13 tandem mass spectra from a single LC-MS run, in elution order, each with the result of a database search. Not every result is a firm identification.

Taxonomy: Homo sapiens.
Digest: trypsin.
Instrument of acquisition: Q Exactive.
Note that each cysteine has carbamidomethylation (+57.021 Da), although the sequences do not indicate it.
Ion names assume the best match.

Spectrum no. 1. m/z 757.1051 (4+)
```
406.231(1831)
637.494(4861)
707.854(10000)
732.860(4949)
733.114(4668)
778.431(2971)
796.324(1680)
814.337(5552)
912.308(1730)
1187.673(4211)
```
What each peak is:
406.231,y4
778.431,y8
1187.673,y12
912.308,b7
814.337,b7-H3PO4
Likeliest peptide: ES(+79.97)RQESDPEDDDVKKPALQSSVVATSK
P(correct): 40%
Close rivals: ESRQES(+79.97)DPEDDDVKKPALQSSVVATSK (20%)
Same sequence; the site is what is uncertain.

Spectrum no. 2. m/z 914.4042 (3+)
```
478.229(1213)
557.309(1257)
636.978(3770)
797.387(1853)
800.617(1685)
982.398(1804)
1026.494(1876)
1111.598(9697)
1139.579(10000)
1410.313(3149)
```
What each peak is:
557.309,y5
982.398,y10
1026.494,b11
1139.579,b12
797.387,y9-H3PO4
478.229,y11-H3PO4 2+
Likeliest peptide: ATASPRPSSGNIPSS(+79.97)PTASGGGS(+79.97)PTSPR
P(correct): 35%
Close rivals: ATASPRPSSGNIPS(+79.97)SPTASGGGS(+79.97)PTSPR (10%)
Same sequence; the site is what is uncertain.

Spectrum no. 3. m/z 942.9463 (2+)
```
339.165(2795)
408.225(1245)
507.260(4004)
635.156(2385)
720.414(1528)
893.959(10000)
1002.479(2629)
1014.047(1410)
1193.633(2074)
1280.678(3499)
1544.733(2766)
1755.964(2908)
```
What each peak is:
1002.479,y9
339.165,b4
507.260,b6
720.414,y7-H3PO4
1193.633,y12-H3PO4
1280.678,y13-H3PO4
893.959,precursor-H3PO4 2+
Likeliest peptide: (-17.03)-QGLGPASTTSPSPGPRS(+79.97)PK
P(correct): 85%
Close rivals: (-17.03)-QGLGPASTTSPS(+79.97)PGPRSPK (5%)
Same sequence; the site is what is uncertain.
Elemental formula: C77H126N23O30P
Calculated monoisotopic mass: 1883.8779 Da
Intensity explained: 71%
Protein's organism: Homo sapiens

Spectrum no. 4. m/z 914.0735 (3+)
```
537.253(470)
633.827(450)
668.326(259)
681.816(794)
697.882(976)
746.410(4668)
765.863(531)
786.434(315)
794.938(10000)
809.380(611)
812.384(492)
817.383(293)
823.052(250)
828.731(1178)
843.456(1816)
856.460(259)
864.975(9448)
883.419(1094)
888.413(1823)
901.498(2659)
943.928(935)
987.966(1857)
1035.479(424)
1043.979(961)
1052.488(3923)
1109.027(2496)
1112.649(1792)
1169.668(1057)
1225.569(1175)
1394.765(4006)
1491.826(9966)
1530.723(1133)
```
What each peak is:
537.253,y5
812.384,y7
883.419,y8
1225.569,y11
681.816,y12 2+
1530.723,y14
765.863,y14 2+
809.380,y15 2+
888.413,y17 2+
987.966,y19 2+
1052.488,y20 2+
1109.027,y21 2+
943.928,y18-NH3 2+
1043.979,y20-NH3 2+
668.326,b7-H3PO4
Likeliest peptide: SAS(+79.97)PTIEAQGTSPAHDNIAFQDSTSK
P(correct): 60%
Close rivals: S(+79.97)ASPTIEAQGTSPAHDNIAFQDSTSK (25%)
Same sequence; the site is what is uncertain.
Protein's organism: Homo sapiens

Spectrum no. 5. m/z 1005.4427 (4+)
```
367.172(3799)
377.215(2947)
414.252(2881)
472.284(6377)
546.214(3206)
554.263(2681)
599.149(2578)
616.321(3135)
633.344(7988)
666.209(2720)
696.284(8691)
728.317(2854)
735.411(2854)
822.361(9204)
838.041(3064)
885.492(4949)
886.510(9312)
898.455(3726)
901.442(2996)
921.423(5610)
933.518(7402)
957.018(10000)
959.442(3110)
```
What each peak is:
377.215,y3
822.361,y7
921.423,y8
414.252,b3
616.321,b5
959.442,b18-NH3 2+
Likeliest peptide: RRTSDPSAAVNHVSSTTS(+79.97)LGENYEDDDLVNSDEVMK
P(correct): 10%
Close rivals: RRTSDPSAAVNHVSS(+79.97)TTSLGENYEDDDLVNSDEVMK (10%); RRTSDPSAAVNHVS(+79.97)STTSLGENYEDDDLVNSDEVMK (10%); RRTS(+79.97)DPSAAVNHVSSTTSLGENYEDDDLVNSDEVMK (5%)
Same sequence; the site is what is uncertain.

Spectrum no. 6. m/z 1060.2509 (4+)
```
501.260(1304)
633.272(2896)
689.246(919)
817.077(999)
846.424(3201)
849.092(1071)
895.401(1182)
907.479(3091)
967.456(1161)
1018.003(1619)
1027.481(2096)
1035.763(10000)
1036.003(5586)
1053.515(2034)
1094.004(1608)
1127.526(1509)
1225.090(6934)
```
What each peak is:
907.479,y9
1018.003,y19 2+
1225.090,y23 2+
817.077,y23 3+
501.260,b4
895.401,b15 2+
846.424,b15-H3PO4 2+
1053.515,b19-H3PO4 2+
1035.763,precursor-H3PO4 4+
Likeliest peptide: KEDKPEGQS(+79.97)PVKAEWPSETPVLCQQCGGKPGVTFTSAK
P(correct): 60%
Close rivals: none close

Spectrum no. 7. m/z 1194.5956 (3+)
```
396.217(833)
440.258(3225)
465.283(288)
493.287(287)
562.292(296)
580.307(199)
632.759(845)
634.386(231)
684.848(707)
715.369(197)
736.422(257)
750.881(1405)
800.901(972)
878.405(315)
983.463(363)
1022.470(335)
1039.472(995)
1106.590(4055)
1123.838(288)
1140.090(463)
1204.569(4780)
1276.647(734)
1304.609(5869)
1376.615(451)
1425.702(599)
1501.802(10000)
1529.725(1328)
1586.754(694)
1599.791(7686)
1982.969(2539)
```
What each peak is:
440.258,y4
878.405,y8
1204.569,y11
1599.791,y15
1039.472,b10
1304.609,b13
1529.725,b15
1586.754,b16
1982.969,b20
1106.590,y11-H3PO4
1501.802,y15-H3PO4
983.463,b20-NH3 2+
580.307,int(PQGPLS)
Likeliest peptide: VSGEEELHTGPPAPQGPLSVPQGLPTQSLAS(+79.97)PPAR
P(correct): 50%
Close rivals: VSGEEELHTGPPAPQGPLSVPQGLPTQS(+79.97)LASPPAR (10%)
Same sequence; the site is what is uncertain.

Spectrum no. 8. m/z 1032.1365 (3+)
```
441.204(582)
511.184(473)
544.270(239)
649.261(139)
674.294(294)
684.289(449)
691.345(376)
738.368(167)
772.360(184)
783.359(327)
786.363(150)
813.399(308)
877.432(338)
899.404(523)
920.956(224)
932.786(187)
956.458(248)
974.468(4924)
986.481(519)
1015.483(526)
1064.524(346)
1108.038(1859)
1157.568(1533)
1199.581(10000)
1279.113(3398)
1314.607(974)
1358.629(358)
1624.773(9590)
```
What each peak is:
544.270,y5
691.345,y6
974.468,y8
1199.581,y10
1314.607,y11
1624.773,y14
956.458,y8-H2O
441.204,b5-H3PO4
684.289,b8-H3PO4
783.359,b9-H3PO4
674.294,int(PWFQD)
Likeliest peptide: S(+79.97)NSGLGGEVSGVMSKPNVDPQPWFQDGPK
P(correct): 40%
Close rivals: SNS(+79.97)GLGGEVSGVMSKPNVDPQPWFQDGPK (35%); SNSGLGGEVS(+79.97)GVMSKPNVDPQPWFQDGPK (10%)
Same sequence; the site is what is uncertain.
Protein's organism: Homo sapiens

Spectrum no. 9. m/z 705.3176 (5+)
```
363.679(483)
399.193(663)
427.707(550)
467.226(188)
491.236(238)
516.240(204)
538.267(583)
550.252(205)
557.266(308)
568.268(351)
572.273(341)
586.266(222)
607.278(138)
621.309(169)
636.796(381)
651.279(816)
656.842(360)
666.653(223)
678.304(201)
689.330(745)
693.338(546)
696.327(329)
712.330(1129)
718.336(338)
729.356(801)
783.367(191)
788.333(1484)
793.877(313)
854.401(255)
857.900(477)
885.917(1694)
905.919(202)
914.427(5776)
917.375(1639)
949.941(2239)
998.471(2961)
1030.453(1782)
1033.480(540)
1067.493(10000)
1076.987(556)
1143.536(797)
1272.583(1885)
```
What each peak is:
491.236,y4
651.279,y5
788.333,y6
917.375,y7
1030.453,y8
1143.536,y9
572.273,y9 2+
1272.583,y10
636.796,y10 2+
693.338,y11 2+
885.917,y16 2+
914.427,y17 2+
949.941,y18 2+
998.471,y19 2+
905.919,y17-NH3 2+
1033.480,y20-NH3 2+
1076.987,y21-NH3 2+
568.268,b7-H3PO4
Likeliest peptide: STAPS(+79.97)AAASASASAAASSPAGGGAEALELLEHCGVCR
P(correct): 20%
Close rivals: STAPSAAAS(+79.97)ASASAAASSPAGGGAEALELLEHCGVCR (15%); S(+79.97)TAPSAAASASASAAASSPAGGGAEALELLEHCGVCR (15%); ST(+79.97)APSAAASASASAAASSPAGGGAEALELLEHCGVCR (10%)
Same sequence; the site is what is uncertain.

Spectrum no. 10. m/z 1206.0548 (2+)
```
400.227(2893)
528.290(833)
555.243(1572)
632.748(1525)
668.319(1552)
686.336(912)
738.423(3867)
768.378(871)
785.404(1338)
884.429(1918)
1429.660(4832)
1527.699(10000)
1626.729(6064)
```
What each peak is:
400.227,y3
528.290,y4
686.336,b6
785.404,b7
884.429,y8-H3PO4
1429.660,y13-H3PO4
555.243,b5-H2O
668.319,b6-H2O
768.378,b7-NH3
Likeliest peptide: ENLTDLVVDTDTLGES(+79.97)TQPQR
P(correct): 55%
Close rivals: ENLTDLVVDTDTLGEST(+79.97)QPQR (35%)
Same sequence; the site is what is uncertain.
Protein's organism: Homo sapiens

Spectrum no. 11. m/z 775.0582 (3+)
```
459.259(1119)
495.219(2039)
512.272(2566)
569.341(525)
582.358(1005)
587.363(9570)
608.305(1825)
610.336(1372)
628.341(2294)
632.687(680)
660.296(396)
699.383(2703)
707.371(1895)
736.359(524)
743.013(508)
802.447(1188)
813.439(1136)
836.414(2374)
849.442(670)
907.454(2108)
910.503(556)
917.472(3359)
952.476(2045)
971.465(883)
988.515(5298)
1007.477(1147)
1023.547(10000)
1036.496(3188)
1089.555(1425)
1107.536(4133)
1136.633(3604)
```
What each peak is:
587.363,y5
802.447,y7
917.472,y8
988.515,y9
1089.555,y10
971.465,y9-NH3
707.371,y13-NH3 2+
1023.547,b9-H3PO4
512.272,b9-H3PO4 2+
1136.633,b10-H3PO4
Likeliest peptide: VS(+79.97)LERLDLDLTADSQPPVFK
P(correct): 90%
Close rivals: none close
Elemental formula: C100H164N25O36P
Calculated monoisotopic mass: 2322.1508 Da
Intensity explained: 55%
Protein's organism: Homo sapiens

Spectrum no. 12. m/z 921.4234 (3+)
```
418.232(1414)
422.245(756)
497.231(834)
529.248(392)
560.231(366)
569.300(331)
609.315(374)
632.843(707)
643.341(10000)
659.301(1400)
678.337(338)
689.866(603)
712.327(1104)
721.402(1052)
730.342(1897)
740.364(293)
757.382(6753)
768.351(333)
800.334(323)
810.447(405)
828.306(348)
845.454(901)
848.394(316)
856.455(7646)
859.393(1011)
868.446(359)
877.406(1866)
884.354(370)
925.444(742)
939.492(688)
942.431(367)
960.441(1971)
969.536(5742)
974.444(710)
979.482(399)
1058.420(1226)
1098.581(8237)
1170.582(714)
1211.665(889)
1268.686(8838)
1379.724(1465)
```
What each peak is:
418.232,y4
643.341,y6
757.382,y7
856.455,y8
969.536,y9
1098.581,y10
1211.665,y11
1268.686,y12
828.306,b9
740.364,y7-NH3
1379.724,y13-NH3
689.866,y13-H2O 2+
845.454,y16-H3PO4 2+
560.231,b7-H3PO4
659.301,b8-H3PO4
730.342,b9-H3PO4
877.406,b10-H3PO4
1058.420,b11-H3PO4
Likeliest peptide: S(+79.97)SGTASSVAFT(+79.97)PLQGLEIVNPQAAEK
P(correct): 30%
Close rivals: SS(+79.97)GTASSVAFT(+79.97)PLQGLEIVNPQAAEK (20%); SSGTAS(+79.97)SVAFT(+79.97)PLQGLEIVNPQAAEK (15%); SSGT(+79.97)ASSVAFT(+79.97)PLQGLEIVNPQAAEK (15%)
Same sequence; the site is what is uncertain.
Protein's organism: Homo sapiens

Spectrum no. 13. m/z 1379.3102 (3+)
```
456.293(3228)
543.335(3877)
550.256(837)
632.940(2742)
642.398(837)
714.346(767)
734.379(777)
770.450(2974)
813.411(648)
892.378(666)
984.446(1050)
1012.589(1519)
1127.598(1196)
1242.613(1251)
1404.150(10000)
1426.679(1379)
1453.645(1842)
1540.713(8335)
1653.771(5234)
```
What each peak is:
456.293,y4
543.335,y5
642.398,y6
770.450,y8
1012.589,y10
1127.598,y11
1242.613,y12
1426.679,y14-H3PO4
1540.713,y15-H3PO4
1404.150,y26-H3PO4 2+
1653.771,y31-H3PO4 2+
714.346,b8-H2O
813.411,b9-H2O
Likeliest peptide: AGSSSLTQVTDLAPSLHDLDNIFDNS(+79.97)DDDELGAVSPALR
P(correct): 75%
Close rivals: AGSSSLTQVTDLAPS(+79.97)LHDLDNIFDNSDDDELGAVSPALR (10%)
Same sequence; the site is what is uncertain.
Protein's organism: Homo sapiens